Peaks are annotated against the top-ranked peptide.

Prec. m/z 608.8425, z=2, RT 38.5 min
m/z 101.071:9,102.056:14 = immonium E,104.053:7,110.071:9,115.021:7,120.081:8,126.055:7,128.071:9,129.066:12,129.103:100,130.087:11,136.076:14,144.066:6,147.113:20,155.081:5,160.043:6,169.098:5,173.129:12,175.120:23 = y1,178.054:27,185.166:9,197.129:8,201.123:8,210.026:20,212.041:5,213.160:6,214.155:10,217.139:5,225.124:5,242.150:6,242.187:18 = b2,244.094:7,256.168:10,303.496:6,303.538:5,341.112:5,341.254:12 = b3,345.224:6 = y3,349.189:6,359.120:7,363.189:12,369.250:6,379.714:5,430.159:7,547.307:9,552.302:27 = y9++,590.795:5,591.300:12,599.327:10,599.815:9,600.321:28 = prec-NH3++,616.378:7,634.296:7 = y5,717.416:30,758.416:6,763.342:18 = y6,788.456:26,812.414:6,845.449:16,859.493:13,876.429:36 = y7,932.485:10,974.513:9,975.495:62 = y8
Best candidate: IKVLEEC[Carbamidomethyl]GIR
Match probability: 0.99
PTMs: carbamidomethylation on C7 | Monoisotopic mass: 1215.6645 Da | Precursor error: +4.8 ppm | Matched intensity: 29% | Backbone bonds with an ion: 7 of 9 | Neutral mass: 1215.670 Da
Likely interfering peptide: AGDDAAGLAISEK, charge 2, m/z 609.31; its peaks: b2 129.066, y1 147.113, b3 244.094, b4 359.120, y3 363.189, b5 430.159, y5 547.307, y7 717.416, y8 788.456, y9 859.493, y10 974.513

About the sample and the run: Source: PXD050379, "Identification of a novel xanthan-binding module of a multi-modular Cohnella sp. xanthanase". Organism(s): Cohnella sp. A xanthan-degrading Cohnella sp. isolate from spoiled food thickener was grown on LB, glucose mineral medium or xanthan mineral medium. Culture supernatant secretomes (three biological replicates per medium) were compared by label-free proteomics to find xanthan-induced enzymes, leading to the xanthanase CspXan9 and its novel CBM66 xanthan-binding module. Conditions of this sample: strain: 56 VKM B-36720; genome: JAZDQE000000000; material: culture supernatant (secretome); extract: in-gel tryptic digest. Protein cleavage by trypsin. Run on Q Exactive HF, fragmented with HCD.